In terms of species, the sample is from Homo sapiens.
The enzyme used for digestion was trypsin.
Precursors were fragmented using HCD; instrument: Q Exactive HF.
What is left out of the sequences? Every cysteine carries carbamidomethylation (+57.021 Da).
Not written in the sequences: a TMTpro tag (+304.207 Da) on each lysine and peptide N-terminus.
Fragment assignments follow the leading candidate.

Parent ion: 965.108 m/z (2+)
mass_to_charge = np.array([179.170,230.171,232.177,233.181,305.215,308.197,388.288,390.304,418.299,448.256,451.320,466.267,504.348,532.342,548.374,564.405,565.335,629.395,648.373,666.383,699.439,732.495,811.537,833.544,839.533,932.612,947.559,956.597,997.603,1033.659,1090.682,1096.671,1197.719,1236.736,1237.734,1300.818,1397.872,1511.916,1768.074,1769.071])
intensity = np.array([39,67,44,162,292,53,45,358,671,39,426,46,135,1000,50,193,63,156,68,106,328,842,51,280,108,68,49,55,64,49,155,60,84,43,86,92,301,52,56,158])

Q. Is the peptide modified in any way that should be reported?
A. Nope.

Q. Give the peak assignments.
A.
m/z 451.320: y1 +K
m/z 564.405: y2 +L
m/z 732.495: y4 +PA
m/z 833.544: y5 +T
m/z 932.612: y6 +V
m/z 1033.659: y7 +T
m/z 1090.682: y8 +G
m/z 1300.818: y10 +PI
m/z 1397.872: y11 +P
m/z 699.439: y11++
m/z 1511.916: y12 +N
m/z 418.299: b1 +I
m/z 532.342: b2 +N
m/z 629.395: b3 +P
m/z 839.533: b5 +PI
m/z 997.603: b7 +GT
m/z 1096.671: b8 +V
m/z 1197.719: b9 +T
m/z 390.304: a1
m/z 504.348: a2
m/z 811.537: a5
m/z 956.597: p-NH3++
m/z 308.197: int. PPI
m/z 466.267: int. PPIGT
m/z 565.335: int. PPIGTV
m/z 305.215: tag ion

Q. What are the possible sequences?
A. INPPIGTVTPALK
Confidence in the match: 99%

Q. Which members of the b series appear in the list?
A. b1, b2, b3, b5, b7, b8 and b9.

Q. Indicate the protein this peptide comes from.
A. Polymerase delta-interacting protein 3 (POLDIP3, Q9BY77), residues 132 to 144.